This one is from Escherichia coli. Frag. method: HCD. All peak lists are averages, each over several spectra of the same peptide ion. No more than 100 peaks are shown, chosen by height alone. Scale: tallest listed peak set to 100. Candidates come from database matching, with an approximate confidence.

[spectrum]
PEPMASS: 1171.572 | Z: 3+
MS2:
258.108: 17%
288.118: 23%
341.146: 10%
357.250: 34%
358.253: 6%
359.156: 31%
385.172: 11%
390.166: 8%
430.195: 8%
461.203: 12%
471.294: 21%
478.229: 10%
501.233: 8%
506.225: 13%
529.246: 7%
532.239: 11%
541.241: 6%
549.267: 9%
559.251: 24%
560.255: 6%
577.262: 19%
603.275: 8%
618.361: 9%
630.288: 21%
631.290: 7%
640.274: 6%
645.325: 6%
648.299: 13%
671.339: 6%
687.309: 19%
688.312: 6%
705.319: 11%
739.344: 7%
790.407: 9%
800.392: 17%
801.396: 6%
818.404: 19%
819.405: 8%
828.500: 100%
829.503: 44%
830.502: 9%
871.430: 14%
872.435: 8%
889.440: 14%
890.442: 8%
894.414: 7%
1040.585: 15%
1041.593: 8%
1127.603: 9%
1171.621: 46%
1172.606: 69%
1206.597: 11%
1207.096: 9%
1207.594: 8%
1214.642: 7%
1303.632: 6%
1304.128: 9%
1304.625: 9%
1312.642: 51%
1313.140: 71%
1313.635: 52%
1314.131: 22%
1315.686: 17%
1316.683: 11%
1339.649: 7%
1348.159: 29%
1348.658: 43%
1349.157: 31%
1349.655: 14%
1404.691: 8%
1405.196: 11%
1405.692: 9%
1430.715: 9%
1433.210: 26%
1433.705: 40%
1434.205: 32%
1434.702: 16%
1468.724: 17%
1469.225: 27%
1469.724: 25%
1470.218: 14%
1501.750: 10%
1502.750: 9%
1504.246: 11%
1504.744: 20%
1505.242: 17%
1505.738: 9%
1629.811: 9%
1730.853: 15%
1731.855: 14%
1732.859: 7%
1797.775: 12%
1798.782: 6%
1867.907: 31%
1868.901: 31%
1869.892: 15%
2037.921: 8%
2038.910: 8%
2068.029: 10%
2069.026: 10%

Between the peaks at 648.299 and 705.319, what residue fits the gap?
The residue matching the gap of 57.020 is glycine (G), residue mass 57.021.

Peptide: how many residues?
A total of 34 residues.

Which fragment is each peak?
357.250 y3, 471.294 y4, 618.361 y5, 828.500 y7, 1040.585 y9, 1127.603 y10, 1214.642 y11, 1315.686 y12, 1430.715 y13, 1501.750 y14, 1629.811 y15, 1730.853 y16, 1867.907 y17, 2068.029 y19, 1206.597 y22 2+, 1312.642 y24 2+, 1348.159 y25 2+, 1404.691 y26 2+, 1433.210 y27 2+, 1468.724 y28 2+, 1504.246 y29 2+, 288.118 b3, 359.156 b4, 506.225 b5, 577.262 b6, 648.299 b7, 705.319 b8, 818.404 b9, 889.440 b10, 1303.632 y24-H2O 2+, 1339.649 y25-NH3 2+, 341.146 b4-H2O, 559.251 b6-H2O, 630.288 b7-H2O, 687.309 b8-H2O, 800.392 b9-H2O, 871.430 b10-H2O, 478.229 a5, 549.267 a6, 790.407 a9, 258.108 int GEA, 358.253 y3 iso1, 560.255 b6-H2O iso1, 631.290 b7-H2O iso1, 688.312 b8-H2O iso1, 801.396 b9-H2O iso1, 819.405 b9 iso1, 829.503 y7 iso1, 830.502 y7 iso2, 872.435 b10-H2O iso1, 890.442 b10 iso1, 1041.593 y9 iso1, 1207.096 y22 2+ iso1, 1207.594 y22 2+ iso2, 1304.128 y24-H2O 2+ iso1, 1304.625 y24-H2O 2+ iso2, 1313.140 y24 2+ iso1, 1313.635 y24 2+ iso2, 1314.131 y24 2+ iso3, 1316.683 y12 iso1, 1348.658 y25 2+ iso1, 1349.157 y25 2+ iso2, 1349.655 y25 2+ iso3, 1405.196 y26 2+ iso1, 1405.692 y26 2+ iso2, 1433.705 y27 2+ iso1, 1434.205 y27 2+ iso2, 1434.702 y27 2+ iso3, 1469.225 y28 2+ iso1, 1469.724 y28 2+ iso2, 1470.218 y28 2+ iso3, 1502.750 y14 iso1, 1504.744 y29 2+ iso1, 1505.242 y29 2+ iso2, 1505.738 y29 2+ iso3, 1731.855 y16 iso1, 1732.859 y16 iso2, 1868.901 y17 iso1, 1869.892 y17 iso2, 2069.026 y19 iso1

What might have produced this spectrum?
TGEAFAAGLAPDC[Carbamidomethyl]AITVHTQADTSSPDPLFNPLK
Est. probability: 99%

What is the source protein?
Phytase AppA (appA, P07102), residues 118 to 151.